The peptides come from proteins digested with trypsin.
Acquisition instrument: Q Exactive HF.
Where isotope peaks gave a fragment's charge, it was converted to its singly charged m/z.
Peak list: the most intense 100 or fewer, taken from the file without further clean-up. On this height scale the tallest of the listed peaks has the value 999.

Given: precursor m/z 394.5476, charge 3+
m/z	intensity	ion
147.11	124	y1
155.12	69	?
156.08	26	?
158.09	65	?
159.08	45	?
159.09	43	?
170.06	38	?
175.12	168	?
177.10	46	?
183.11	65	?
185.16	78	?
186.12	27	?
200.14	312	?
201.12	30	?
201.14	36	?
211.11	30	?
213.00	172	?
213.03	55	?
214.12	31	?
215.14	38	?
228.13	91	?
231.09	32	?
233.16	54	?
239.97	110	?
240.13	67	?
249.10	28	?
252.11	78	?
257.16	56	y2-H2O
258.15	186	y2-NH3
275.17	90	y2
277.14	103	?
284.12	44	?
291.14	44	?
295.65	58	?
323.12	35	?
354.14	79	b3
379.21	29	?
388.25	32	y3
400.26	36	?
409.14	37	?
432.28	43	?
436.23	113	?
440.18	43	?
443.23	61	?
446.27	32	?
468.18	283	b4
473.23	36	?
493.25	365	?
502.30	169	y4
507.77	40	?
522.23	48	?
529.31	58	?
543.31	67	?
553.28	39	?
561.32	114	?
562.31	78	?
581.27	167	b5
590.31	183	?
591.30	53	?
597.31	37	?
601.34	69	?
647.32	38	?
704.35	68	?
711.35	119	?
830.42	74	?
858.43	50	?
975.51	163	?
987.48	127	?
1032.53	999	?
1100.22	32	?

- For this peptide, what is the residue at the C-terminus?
  Lysine, i.e. K.

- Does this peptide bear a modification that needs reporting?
  No, there is none to report.

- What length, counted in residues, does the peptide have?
  The peptide is 10 residues long.

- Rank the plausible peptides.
  SEHNLVNIQK, almost certain, 99%

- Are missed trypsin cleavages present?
  Zero.

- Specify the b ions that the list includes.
  b3, b4 and b5.

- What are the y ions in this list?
  y1, y2, y3 and y4.

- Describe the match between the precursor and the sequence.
  From the calculated m/z, 394.5473, an error of +0.8 ppm follows.